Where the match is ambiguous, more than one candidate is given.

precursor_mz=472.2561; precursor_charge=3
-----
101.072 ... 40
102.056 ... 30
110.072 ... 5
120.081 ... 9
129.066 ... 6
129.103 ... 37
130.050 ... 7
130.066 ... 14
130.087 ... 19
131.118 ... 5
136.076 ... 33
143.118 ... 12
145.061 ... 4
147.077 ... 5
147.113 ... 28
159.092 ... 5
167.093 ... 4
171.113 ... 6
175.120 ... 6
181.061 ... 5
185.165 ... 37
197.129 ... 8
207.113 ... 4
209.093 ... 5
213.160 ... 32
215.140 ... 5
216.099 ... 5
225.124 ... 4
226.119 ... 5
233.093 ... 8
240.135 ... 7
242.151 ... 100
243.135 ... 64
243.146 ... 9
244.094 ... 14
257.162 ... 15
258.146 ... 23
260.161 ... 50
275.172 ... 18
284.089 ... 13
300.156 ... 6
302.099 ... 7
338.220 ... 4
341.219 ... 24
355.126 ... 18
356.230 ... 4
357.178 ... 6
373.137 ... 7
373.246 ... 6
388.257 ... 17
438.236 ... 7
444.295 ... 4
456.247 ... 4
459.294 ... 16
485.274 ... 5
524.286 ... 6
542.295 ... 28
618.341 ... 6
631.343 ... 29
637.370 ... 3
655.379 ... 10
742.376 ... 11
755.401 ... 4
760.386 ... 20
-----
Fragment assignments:
- immonium Q, 101.07
- immonium E, 102.06
- y1-H2O, 129.10
- y1-NH3, 130.09
- y1, 147.11
- b2-NH3, 226.12
- b2, 243.15
- y2-H2O, 257.16
- y2-NH3, 258.15
- y2, 275.17
- int. LEG, 300.16
- b3-H2O, 338.22
- int. ED[+57.0215]A-H2O, 355.13
- b3, 356.23
- int. D[+57.0215]AL, 357.18
- int. ED[+57.0215]A, 373.14
- y3, 388.26
- y4, 459.29
- b4, 485.27
- b5-H2O, 524.29
- b5, 542.30
- y5, 631.34
- b6-H2O, 637.37
- b6, 655.38
- y6-H2O, 742.38
- y6, 760.39
Top candidate: NKLEGLED[+57.0215]ALQK (0.90)
Mods: carbamidomethylation on D8 | Precursor mass error: +0.1 ppm | Share of listed intensity explained: 44% | Backbone bonds with an ion: 10 of 11 | Neutral mass: 1413.746 Da | Residues the ladder does not order: N1-K2

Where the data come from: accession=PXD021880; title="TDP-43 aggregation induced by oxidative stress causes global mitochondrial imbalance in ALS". The sample was prepared from Mus musculus. Cleaved with trypsin. Instrument: Q Exactive HF. Peaks come from MaxQuant's processed lists, in which most multiply charged fragments are given as 1+.